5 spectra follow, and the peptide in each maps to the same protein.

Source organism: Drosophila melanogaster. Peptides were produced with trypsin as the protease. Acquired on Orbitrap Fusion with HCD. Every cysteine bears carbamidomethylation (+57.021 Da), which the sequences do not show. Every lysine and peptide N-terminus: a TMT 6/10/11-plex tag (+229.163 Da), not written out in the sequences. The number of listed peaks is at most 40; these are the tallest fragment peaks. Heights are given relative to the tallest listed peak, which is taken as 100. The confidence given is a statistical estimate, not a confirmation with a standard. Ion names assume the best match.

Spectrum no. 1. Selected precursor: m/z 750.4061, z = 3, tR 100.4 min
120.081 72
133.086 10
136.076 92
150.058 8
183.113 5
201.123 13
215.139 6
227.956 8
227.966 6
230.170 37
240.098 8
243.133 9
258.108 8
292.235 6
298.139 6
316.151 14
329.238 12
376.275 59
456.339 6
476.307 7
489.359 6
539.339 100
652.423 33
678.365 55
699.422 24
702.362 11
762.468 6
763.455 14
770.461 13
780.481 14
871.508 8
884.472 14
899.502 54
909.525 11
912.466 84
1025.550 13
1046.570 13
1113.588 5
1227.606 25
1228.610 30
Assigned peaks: 376.275 -> y1 +K, 539.339 -> y2 +Y, 652.423 -> y3 +L, 780.481 -> y4 +Q, 909.525 -> y5 +E, 329.238 -> b1 +V, 476.307 -> b2 +F, 678.365 -> b4 +SD, 912.466 -> b6 +AY, 1025.550 -> b7 +L, 1227.606 -> b9 +SD, 762.468 -> y4-H2O, 763.455 -> y4-NH3, 884.472 -> a6, 183.113 -> int LS-H2O, 201.123 -> int LS, 215.139 -> int LE-CO, 240.098 -> int EQ-H2O, 243.133 -> int LE, 258.108 -> int EQ, 298.139 -> int LSD-H2O, 316.151 -> int LSD, 120.081 -> immonium F, 136.076 -> immonium Y, 230.170 -> tag ion, 1228.610 -> b9 iso1
Call: VFSDAYLSDLEQLYK (near certain, 99%)

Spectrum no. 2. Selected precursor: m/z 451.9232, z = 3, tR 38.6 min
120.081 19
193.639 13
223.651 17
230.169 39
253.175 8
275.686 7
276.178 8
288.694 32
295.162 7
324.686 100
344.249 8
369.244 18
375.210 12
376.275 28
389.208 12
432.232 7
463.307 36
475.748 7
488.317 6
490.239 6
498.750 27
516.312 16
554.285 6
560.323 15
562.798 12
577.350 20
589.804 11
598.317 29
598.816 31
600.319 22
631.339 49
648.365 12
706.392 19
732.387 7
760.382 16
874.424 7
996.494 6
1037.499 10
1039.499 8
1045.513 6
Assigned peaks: 376.275 -> y1 +K, 463.307 -> y2 +S, 577.350 -> y3 +N, 706.392 -> y4 +E, 193.639 -> b1²⁺ +R, 648.365 -> b3 +FD, 324.686 -> b3²⁺, 389.208 -> b4²⁺ +E, 560.323 -> y3-NH3, 516.312 -> b2-NH3, 631.339 -> b3-NH3, 760.382 -> b4-NH3, 874.424 -> b5-NH3, 120.081 -> immonium F, 230.169 -> tag ion
Call: RFDENSK (near certain, 99%)

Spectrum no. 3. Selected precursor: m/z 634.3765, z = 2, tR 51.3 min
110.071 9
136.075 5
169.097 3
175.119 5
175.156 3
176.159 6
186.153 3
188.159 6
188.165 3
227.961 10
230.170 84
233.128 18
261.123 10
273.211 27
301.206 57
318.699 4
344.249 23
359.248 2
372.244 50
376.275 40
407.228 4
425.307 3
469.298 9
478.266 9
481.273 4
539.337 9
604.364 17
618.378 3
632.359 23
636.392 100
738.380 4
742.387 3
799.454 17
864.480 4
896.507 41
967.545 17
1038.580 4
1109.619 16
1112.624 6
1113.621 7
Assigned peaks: 376.275 -> y1 +K, 539.337 -> y2 +Y, 636.392 -> y3 +P, 799.454 -> y4 +Y, 896.507 -> y5 +P, 967.545 -> y6 +A, 301.206 -> b1 +A, 372.244 -> b2 +A, 469.298 -> b3 +P, 632.359 -> b4 +Y, 359.248 -> y1-NH3, 618.378 -> y3-H2O, 273.211 -> a1, 344.249 -> a2, 604.364 -> a4, 169.097 -> int AP, 233.128 -> int PY-CO, 261.123 -> int PY, 136.075 -> immonium Y, 230.170 -> tag ion
Call: AAPYPYK (near certain, 99%)

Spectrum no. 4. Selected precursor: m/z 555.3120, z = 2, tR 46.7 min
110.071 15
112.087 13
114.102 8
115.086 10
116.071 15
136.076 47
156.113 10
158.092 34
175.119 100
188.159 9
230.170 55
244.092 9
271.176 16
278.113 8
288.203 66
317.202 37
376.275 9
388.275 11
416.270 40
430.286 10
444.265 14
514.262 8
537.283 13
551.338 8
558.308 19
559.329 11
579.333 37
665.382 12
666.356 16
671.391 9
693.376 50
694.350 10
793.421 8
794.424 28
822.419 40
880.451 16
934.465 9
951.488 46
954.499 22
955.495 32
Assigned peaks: 175.119 -> y1 +R, 288.203 -> y2 +L, 694.350 -> y5 +YNE, 793.421 -> y6 +V, 317.202 -> b1 +S, 416.270 -> b2 +V, 579.333 -> b3 +Y, 693.376 -> b4 +N, 822.419 -> b5 +E, 158.092 -> y1-NH3, 271.176 -> y2-NH3, 514.262 -> y4-NH3, 388.275 -> a2, 551.338 -> a3, 665.382 -> a4, 794.424 -> a5, 244.092 -> int NE, 278.113 -> int YN, 112.087 -> immonium R-NH3, 136.076 -> immonium Y, 230.170 -> tag ion
Call: SVYNELR (near certain, 99%)

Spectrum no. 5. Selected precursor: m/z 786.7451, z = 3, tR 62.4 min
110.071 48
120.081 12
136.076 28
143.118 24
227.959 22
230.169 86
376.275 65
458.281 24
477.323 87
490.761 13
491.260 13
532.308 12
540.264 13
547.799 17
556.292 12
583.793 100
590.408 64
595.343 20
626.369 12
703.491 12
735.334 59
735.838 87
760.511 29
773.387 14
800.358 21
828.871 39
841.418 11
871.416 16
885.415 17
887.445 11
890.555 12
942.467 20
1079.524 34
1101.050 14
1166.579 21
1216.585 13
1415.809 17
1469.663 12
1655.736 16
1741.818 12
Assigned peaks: 376.275 -> y1 +K, 477.323 -> y2 +T, 590.408 -> y3 +L, 703.491 -> y4 +L, 760.511 -> y5 +G, 490.761 -> b6²⁺, 1166.579 -> b8 +AD, 583.793 -> b8²⁺, 1469.663 -> b11 +MGD, 735.334 -> b11²⁺, 1655.736 -> b13 +EG, 532.308 -> b2-NH3, 136.076 -> immonium Y, 230.169 -> tag ion, 491.260 -> b6²⁺ iso1, 735.838 -> b11²⁺ iso1
Call: YRPGYNADMGDEGLLTK (near certain, 99%)

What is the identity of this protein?
NADH dehydrogenase [ubiquinone] 1 alpha subcomplex subunit 10, mitochondrial (ND-42, P91929).

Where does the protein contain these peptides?
AAPYPYK (54-60), RFDENSK (77-83), SVYNELR (213-219), VFSDAYLSDLEQLYK (259-273), YRPGYNADMGDEGLLTK (382-398).

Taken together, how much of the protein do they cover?
Together they cover 53 out of 407 residues (13%).